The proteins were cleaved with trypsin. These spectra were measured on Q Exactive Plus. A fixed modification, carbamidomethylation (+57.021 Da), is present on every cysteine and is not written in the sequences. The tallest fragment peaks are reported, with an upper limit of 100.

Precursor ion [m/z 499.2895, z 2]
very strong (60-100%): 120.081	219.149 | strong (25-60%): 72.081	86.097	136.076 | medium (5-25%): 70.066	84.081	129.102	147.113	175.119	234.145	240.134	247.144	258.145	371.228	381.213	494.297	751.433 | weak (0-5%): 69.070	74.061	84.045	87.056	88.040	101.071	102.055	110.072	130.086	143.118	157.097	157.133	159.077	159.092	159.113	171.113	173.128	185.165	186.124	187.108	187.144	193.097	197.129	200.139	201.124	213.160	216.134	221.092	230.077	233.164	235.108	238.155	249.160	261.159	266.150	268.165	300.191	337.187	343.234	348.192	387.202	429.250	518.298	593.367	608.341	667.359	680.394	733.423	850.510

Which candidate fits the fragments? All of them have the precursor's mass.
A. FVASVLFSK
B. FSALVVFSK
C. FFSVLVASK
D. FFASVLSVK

A (FVASVLFSK).

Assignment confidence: very strong
Assignments: [(120.081, "F immonium"), (219.149, "a(2)"), (86.097, "L/I immonium"), (72.081, "V immonium"), (751.433, "y(7)"), (129.102, "y(1)-H2O"), (381.213, "y(3)"), (240.134, "int(VAS-H2O)"), (247.144, "b(2)"), (234.145, "y(2)"), (258.145, "int(VAS)"), (84.081, "K-NH3 immonium"), (494.297, "y(4)"), (147.113, "y(1)"), (371.228, "int(ASVL)"), (680.394, "y(6)"), (143.118, "int(VA-CO)"), (130.086, "y(1)-NH3"), (300.191, "int(SVL)"), (593.367, "y(5)"), (261.159, "int(LF)"), (185.165, "int(VL-CO)"), (233.164, "int(LF-CO)"), (216.134, "y(2)-H2O"), (850.510, "y(8)"), (733.423, "y(7)-H2O"), (213.160, "int(VL)"), (187.108, "int(SV)"), (235.108, "int(FS)"), (159.113, "int(SV-CO)"), (171.113, "int(VA)"), (159.077, "int(AS)"), (387.202, "b(4)-H2O"), (348.192, "int(LFS)")]